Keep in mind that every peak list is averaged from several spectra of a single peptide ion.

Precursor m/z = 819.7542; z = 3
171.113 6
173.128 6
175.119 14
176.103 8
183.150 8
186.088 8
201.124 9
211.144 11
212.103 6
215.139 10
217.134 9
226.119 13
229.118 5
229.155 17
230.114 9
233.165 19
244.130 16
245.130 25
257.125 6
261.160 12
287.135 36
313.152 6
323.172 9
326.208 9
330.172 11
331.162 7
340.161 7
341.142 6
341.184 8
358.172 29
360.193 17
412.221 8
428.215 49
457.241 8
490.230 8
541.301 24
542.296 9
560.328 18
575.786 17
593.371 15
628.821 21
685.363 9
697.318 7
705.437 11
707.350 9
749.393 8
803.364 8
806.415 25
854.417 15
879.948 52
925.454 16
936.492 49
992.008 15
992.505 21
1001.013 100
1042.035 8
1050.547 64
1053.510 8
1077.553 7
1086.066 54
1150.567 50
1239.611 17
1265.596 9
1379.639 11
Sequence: TGQAVELFNQLPQELNDTQRR
Chance of being right: 99%
Mods: none
Share of listed intensity explained: 67%
Bond coverage: 11 of 20
Fragment annotation:
* 171.113 = int AV
* 175.119 = y1
* 183.150 = int LP-CO
* 186.088 = int GQ
* 201.124 = int VE-CO
* 211.144 = int LP
* 212.103 = int TQ-H2O
* 226.119 = int PQ
* 229.118 = int VE
* 230.114 = int TQ
* 233.165 = int LF-CO
* 257.125 = int GQA
* 261.160 = int LF
* 287.135 = b3
* 330.172 = a4
* 340.161 = b4-H2O
* 341.142 = b4-NH3
* 358.172 = b4
* 428.215 = int QAVE
* 457.241 = b5
* 560.328 = y4
* 628.821 = y10 2+
* 685.363 = y11 2+
* 697.318 = int PQELND
* 749.393 = y12 2+
* 806.415 = y13 2+
* 879.948 = y14 2+
* 936.492 = y15 2+
* 992.008 = y16-H2O 2+
* 992.505 = y16-NH3 2+
* 1001.013 = y16 2+
* 1042.035 = y17-NH3 2+
* 1050.547 = y17 2+
* 1077.553 = y18-NH3 2+
* 1086.066 = y18 2+
* 1239.611 = y10-NH3

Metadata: Organism of origin: Escherichia coli. Fragmentation used: HCD.